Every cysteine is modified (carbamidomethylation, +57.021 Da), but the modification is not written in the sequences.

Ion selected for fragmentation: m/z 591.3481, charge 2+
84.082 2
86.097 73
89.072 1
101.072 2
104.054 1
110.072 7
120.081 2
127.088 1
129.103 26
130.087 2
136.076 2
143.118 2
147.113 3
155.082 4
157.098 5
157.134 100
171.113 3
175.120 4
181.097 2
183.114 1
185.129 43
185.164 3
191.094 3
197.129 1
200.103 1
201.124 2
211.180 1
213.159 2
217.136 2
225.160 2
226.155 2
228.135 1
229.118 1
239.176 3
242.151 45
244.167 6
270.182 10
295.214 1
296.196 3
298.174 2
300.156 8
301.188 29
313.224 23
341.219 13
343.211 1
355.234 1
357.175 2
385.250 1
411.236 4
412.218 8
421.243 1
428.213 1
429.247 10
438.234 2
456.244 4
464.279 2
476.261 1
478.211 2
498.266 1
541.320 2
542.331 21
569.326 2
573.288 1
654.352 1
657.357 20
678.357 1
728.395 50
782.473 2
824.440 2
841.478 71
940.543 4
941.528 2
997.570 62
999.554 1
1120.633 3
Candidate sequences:
1. AIGVLADLQGPK (almost certain, 99%)
Mods: none; Chemical formula: C53H92N14O16; Error: +0.1 ppm; Share of listed intensity explained: 90%; Backbone bonds with an ion: 10 of 11; Protein match: Pyruvate kinase (pyk1, A0ABY3YYB1); Protein positions: 60-71; Species: Streptomyces rimosus; Measured neutral mass: 1180.682 Da
Identified fragments: 84.082 [imm. K-NH3], 86.097 [imm. L/I], 101.072 [imm. Q], 127.088 [int(GP-CO)], 129.103 [y1-H2O], 130.087 [y1-NH3], 143.118 [int(IG-CO)], 147.113 [y1], 155.082 [int(GP)], 157.098 [int(GV)], 157.134 [a2], 171.113 [int(IG)], 185.129 [b2], 185.164 [int(VL-CO)], 201.124 [int(DL-CO)], 213.159 [int(VL)], 226.155 [y2-H2O], 229.118 [int(DL)], 242.151 [b3], 244.167 [y2], 270.182 [int(IGV)], 300.156 [int(LAD)], 301.188 [y3], 313.224 [a4], 341.219 [b4], 357.175 [int(DLQ)], 411.236 [y4-H2O], 412.218 [y4-NH3], 421.243 [y8^2], 428.213 [int(ADLQ)], 429.247 [y4], 542.331 [y5], 657.357 [y6], 728.395 [y7], 841.478 [y8], 940.543 [y9], 997.570 [y10]

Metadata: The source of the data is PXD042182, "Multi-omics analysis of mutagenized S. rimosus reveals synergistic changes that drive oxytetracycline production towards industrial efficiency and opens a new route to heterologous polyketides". organism=Streptomyces rimosus subsp. rimosus. Sample conditions: material: cells. Digest: trypsin. Run on Q Exactive HF. These are deconvoluted peaks, so an ion of higher charge, the precursor included, can appear at its 1+ m/z.